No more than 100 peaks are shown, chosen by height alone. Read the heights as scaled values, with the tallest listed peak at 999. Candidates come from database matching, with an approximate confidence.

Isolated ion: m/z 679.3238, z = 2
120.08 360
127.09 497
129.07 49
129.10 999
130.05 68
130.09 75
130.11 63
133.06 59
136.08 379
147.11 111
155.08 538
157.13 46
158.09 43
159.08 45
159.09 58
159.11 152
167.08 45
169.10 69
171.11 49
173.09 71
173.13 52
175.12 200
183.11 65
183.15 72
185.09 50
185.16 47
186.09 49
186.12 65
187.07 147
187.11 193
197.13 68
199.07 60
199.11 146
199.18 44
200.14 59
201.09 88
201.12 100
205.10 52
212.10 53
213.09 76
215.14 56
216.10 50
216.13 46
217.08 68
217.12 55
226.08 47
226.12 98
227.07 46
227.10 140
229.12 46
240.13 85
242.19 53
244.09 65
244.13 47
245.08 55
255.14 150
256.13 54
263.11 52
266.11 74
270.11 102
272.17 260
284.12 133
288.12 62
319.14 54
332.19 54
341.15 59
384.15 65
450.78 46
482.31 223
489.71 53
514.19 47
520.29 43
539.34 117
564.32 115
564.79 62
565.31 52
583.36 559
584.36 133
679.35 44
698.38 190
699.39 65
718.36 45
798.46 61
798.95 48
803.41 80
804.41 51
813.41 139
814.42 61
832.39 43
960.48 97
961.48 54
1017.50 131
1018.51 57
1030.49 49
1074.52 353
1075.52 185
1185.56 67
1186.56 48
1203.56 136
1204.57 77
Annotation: 583.36 (y_5), 155.08 (b_2), 127.09 (a_2), 120.08 (F immonium), 1074.52 (y_10), 272.17 (y_2), 482.31 (y_4), 175.12 (y_1), 698.38 (y_6), 1075.52 (y_10 13C), 255.14 (y_2-NH3), 187.07 (int. EG), 199.11 (int. TP), 227.10 (int. PE), 813.41 (y_7), 1203.56 (y_11), 284.12 (b_3), 584.36 (y_5 13C), 1017.50 (y_9), 960.48 (y_8), 1204.57 (y_11 13C), 266.11 (b_3-H2O), 217.08 (int. DT), 1185.56 (y_11-H2O), 244.09 (int. EGG), 699.39 (y_6 13C), 814.42 (y_7 13C), 199.07 (int. DT-H2O), 341.15 (b_4), 1018.51 (y_9 13C), 256.13 (a_3), 961.48 (y_8 13C), 205.10 (int. GF), 171.11 (int. TP-CO), 1186.56 (y_11-H2O 13C), 226.08 (int. EGG-H2O), 159.08 (int. EG-CO), 158.09 (y_1-NH3)
Peptide call: GPEGGFDDTPIPR
Assignment confidence: 0.99
Lower-ranked matches: -
Modifications: none; Molecular formula: C59H88N16O21; Calculated monoisotopic mass: 1356.6310 Da; Bond coverage: 10 of 12; Neutral mass: 1356.633 Da; Stretches of unproven order: G1-P2, P10-I11

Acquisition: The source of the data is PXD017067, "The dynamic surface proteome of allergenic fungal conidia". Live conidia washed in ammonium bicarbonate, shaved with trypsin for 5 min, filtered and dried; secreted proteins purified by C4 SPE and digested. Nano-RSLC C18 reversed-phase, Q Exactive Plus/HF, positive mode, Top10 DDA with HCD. Sample details: organism: Alternaria alternata; material: resting conidia. The protein sample was treated with trypsin for digestion.